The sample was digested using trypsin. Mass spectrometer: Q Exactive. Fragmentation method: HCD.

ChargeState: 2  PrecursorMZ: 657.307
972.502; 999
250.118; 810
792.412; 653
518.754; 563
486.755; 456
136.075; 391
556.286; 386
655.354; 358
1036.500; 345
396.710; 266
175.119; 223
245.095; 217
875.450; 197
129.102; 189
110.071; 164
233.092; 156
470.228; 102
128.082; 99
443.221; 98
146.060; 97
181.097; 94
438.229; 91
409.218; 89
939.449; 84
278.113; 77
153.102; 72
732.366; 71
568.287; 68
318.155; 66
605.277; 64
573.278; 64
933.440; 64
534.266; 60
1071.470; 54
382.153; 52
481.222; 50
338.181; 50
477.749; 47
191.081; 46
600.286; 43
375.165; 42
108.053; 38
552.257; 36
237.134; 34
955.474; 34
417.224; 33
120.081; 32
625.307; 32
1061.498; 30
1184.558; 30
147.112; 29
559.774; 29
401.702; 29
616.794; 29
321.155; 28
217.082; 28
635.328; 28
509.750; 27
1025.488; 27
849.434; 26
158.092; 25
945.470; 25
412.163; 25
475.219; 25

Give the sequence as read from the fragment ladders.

At charge 2+, a precursor m/z of 657.307 gives a neutral mass of 1312.599 Da.

y ions, from the C-terminus, starting at water plus a proton (19.018):
y1 175.119: +156.101 = R
y2 338.181: +163.062 = Y
y3 409.218: +71.037 = A
y4 556.286: +147.068 = F
y5 655.354: +99.068 = V
y6 792.412: +137.058 = H
y7 939.449: +147.037 = M(+15.99)
y8 1036.500: +97.051 = P
Gap between the last y ion and the whole peptide (MH+): 277.11 = a mass that would fit N + Y

b ladder, read from the N-terminal end, beginning with a proton (1.007):
b2 278.113: +277.106 = a mass that would fit N + Y
b3 375.165: +97.052 = P

So far the sequence reads {277.106}PM(+15.99)HVFAYR, with masses in place of the unread parts.

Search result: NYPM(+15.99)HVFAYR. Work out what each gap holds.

277.106 Da is NY, whose residues add up to 277.106.
Calculated mass 1312.602 Da; observed 1312.599 Da.

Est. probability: 0.99
Assignments:
| m/z | ion |
|---|---|
| 175.119 | y1+ |
| 338.181 | y2+ |
| 409.218 | y3+ |
| 556.286 | y4+ |
| 655.354 | y5+ |
| 792.412 | y6+ |
| 396.710 | y6++ |
| 939.449 | y7+ |
| 470.228 | y7++ |
| 1036.500 | y8+ |
| 518.754 | y8++ |
| 600.286 | y9++ |
| 278.113 | b2+ |
| 375.165 | b3+ |
| 158.092 | y1-NH3+ |
| 321.155 | y2-NH3+ |
| 875.450 | y7-CH4SO+ |
| 438.229 | y7-CH4SO++ |
| 972.502 | y8-CH4SO+ |
| 486.755 | y8-CH4SO++ |
| 568.287 | y9-CH4SO++ |
| 250.118 | a2+ |
| 625.307 | p-CH4SO++ |
| 237.134 | internal HV |
| 245.095 | internal PM(+15.99) |
| 382.153 | internal PM(+15.99)H |
| 481.222 | internal PM(+15.99)HV |
| 110.071 | Imm-H |
| 120.081 | Imm-F |
| 136.075 | Imm-Y |